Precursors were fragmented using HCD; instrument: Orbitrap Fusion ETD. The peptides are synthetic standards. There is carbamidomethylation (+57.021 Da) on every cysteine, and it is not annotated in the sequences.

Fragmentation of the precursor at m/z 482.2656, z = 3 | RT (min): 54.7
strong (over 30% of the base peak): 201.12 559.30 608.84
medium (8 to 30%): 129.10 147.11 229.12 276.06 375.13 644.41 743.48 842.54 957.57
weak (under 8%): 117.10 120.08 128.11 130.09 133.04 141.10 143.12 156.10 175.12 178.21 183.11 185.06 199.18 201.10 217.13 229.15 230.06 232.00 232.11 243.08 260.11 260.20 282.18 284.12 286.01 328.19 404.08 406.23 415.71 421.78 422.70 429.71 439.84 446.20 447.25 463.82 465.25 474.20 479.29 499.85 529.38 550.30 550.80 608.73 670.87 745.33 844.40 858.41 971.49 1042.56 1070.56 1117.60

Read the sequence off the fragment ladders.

Precursor (3+) at m/z 482.2656: neutral mass 1443.775 Da.

Beginning at water plus a proton (19.018), read the y ions from the C-terminus:
y1 147.11: +128.09 = K
y2 260.20: +113.09 = L/I
y4 529.38: +269.18 = a gap, perhaps L/I + R
y5 644.41: +115.03 = D
y6 743.48: +99.07 = V
y7 842.54: +99.06 = V
y8 957.57: +115.03 = D
y9 1117.60: +160.03 = C(+57.02)
Step from the last y ion to MH+: 327.18 = an open gap

Take a proton (1.007) as the start and read the b series from the N-terminus:
b2 229.12: +228.11 = a gap, perhaps D + L/I, or E + V, or M + P
b3 328.19: +99.07 = V

Result: {228.11}VCDVVD{269.18}LK, incomplete where a mass is shown. L is written for L/I.

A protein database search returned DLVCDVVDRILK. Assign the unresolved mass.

228.11 Da is DL, whose residues add up to 228.111.
269.18 Da is RI, whose residues add up to 269.185.
The peptide's calculated mass is 1443.776 Da.

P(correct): 99%
Peak assignments:
129.10	y1-H2O+
130.09	y1-NH3+
133.04	immonium C(cam)
147.11	y1+
201.12	a2+
229.12	b2+
232.11	internal VC-CO
260.11	internal VC
260.20	y2+
276.06	internal CD
328.19	b3+
375.13	internal VCD
406.23	y10+++
421.78	y7++
474.20	internal VCDV
479.29	y8++
529.38	y4+
550.30	y9-H2O++
550.80	y9-NH3++
559.30	y9++
608.84	y10++
644.41	y5+
743.48	y6+
842.54	y7+
957.57	y8+
1117.60	y9+